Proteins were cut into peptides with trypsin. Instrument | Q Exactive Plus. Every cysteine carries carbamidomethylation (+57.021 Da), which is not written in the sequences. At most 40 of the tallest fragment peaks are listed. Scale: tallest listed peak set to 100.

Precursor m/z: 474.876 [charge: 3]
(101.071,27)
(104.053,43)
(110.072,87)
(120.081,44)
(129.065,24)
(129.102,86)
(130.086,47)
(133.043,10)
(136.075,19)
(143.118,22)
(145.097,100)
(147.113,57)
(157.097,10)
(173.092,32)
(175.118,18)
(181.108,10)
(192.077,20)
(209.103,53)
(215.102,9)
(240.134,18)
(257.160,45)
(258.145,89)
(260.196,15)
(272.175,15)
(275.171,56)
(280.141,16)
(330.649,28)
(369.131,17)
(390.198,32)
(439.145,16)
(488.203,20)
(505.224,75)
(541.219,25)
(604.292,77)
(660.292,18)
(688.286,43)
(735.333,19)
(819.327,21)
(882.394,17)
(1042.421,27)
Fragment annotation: 101.071 -> immonium Q | 104.053 -> immonium M | 110.072 -> immonium H | 120.081 -> immonium F | 129.102 -> y1-18 | 130.086 -> y1-17 | 133.043 -> immonium C(cam) | 145.097 -> a2 | 147.113 -> y1 | 173.092 -> b2 | 181.108 -> internal AH-28 | 209.103 -> internal AH | 215.102 -> internal VD | 257.160 -> y2-18 | 258.145 -> y2-17 | 275.171 -> y2 | 280.141 -> internal AAH | 369.131 -> internal AHC | 390.198 -> y3 | 439.145 -> internal CFM | 488.203 -> y4-17 | 505.224 -> y4 | 541.219 -> b5 | 604.292 -> y5 | 660.292 -> a6 | 688.286 -> b6 | 735.333 -> y6 | 819.327 -> b7 | 882.394 -> y7
Top candidate: TAAHCFMVDDQK (prob. 0.99)
Formula: C59H91N17O20S2; Calculated monoisotopic mass: 1421.6068 Da; Share of listed intensity explained: 85%; Order taken from the database: T1-A2, A3-C5